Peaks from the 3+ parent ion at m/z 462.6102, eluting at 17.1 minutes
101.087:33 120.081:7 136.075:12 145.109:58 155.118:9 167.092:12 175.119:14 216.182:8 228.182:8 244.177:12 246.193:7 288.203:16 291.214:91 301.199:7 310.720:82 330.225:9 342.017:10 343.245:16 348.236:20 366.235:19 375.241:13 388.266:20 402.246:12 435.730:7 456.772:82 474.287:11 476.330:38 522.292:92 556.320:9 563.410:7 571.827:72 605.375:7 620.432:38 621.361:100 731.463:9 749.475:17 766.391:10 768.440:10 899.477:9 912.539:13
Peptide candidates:
* [+144.1021]-VVMYEGK[+144.1021]K[+144.1021] | 99%
Matched intensity: 65%; Bond coverage: 7 of 7; Protein: Thrombospondin-1 (THBS1, P07996); Organism: Homo sapiens; Residues whose order the peaks leave open: none
Peak annotations: 522.29: y6²⁺ | 291.21: y1 | 310.72: y3²⁺ | 456.77: y5²⁺ | 571.83: y7²⁺ | 145.11: cleaved tag | 620.43: y3 | 366.24: y4-H2O²⁺ | 749.48: y4 | 343.25: b2 | 912.54: y5 | 375.24: y4²⁺ | 244.18: b1 | 136.08: Y immonium | 474.29: b3 | 766.39: b5 | 731.46: y4-H2O | 330.23: internal GK[+144.1021] | 216.18: a1 | 563.41: y2

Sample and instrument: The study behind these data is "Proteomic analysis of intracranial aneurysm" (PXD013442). Species of origin: Homo sapiens. Recorded for this sample: material: brain vessel tissue; groups in itraq mix: control and three intracranial aneurysm subgroups (pooled). For digestion, trypsin was used. Instrument: LTQ Orbitrap, HCD.